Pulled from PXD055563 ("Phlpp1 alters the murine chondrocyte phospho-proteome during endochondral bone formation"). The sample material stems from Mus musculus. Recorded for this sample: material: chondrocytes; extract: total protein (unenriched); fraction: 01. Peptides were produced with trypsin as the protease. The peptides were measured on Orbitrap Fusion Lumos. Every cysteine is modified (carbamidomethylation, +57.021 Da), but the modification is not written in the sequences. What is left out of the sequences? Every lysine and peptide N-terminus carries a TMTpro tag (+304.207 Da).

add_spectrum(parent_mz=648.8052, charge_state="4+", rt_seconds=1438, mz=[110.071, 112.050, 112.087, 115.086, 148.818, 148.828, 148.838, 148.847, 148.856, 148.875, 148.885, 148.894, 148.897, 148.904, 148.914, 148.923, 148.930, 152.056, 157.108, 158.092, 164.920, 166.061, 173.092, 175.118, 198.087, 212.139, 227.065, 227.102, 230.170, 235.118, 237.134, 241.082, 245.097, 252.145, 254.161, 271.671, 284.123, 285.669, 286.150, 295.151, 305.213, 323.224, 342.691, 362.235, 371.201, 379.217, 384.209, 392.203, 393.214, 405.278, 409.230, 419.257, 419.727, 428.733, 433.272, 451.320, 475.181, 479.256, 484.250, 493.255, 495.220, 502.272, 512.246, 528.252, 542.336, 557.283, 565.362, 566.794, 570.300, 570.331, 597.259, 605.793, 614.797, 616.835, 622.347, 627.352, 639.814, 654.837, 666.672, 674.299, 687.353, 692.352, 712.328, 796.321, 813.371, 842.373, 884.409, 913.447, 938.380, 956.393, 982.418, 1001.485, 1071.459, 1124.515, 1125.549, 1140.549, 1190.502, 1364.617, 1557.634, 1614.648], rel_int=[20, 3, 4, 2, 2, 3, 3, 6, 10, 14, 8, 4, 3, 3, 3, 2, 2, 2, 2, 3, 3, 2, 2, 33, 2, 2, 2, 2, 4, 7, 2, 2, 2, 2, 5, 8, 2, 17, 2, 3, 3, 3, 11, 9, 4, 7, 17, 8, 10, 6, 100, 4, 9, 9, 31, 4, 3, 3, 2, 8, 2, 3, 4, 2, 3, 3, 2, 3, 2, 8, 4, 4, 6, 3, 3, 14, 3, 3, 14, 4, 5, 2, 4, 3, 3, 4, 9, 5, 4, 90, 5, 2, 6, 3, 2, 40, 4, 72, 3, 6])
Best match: GAHGGTAEQDPREEAEEDPHR
How sure: very strong
Formula: C99[13C]7H163N33[15N]2O41; Monoisotopic mass: 2591.1921 Da; Mass error: -0.2 ppm; Matched intensity: 56%; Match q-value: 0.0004; Protein: Band 4.1-like protein 2 (Epb41l2, O70318); Measured neutral mass: 2591.192 Da
Peak annotations: 110.071: imm(H); 112.087: imm(R-NH3); 157.108: y_1-H2O+; 158.092: y_1-NH3+; 173.092: internal TA; 175.118: y_1+; 235.118: internal PH; 254.161: internal PR; 285.669: b_3++; 286.150: internal RE; 295.151: y_2-NH3+; 305.213: whole tag; 342.691: b_5++; 362.235: b_1+; 384.209: b_6-H2O++; 392.203: y_3-NH3+; 393.214: b_6++; 405.278: a_2+; 409.230: y_3+; 419.727: b_7-H2O++; 428.733: b_7++; 433.272: b_2+; 484.250: b_8-H2O++; 493.255: b_8++; 512.246: internal PREE; 542.336: a_3+; 557.283: b_9++; 570.331: b_3+; 605.793: b_10-H2O++; 614.797: b_10++; 627.352: b_4+; 674.299: y_11-NH3++; 712.328: internal PREEAE; 982.418: y_8+; 1071.459: y_19-H2O++; 1364.617: y_11+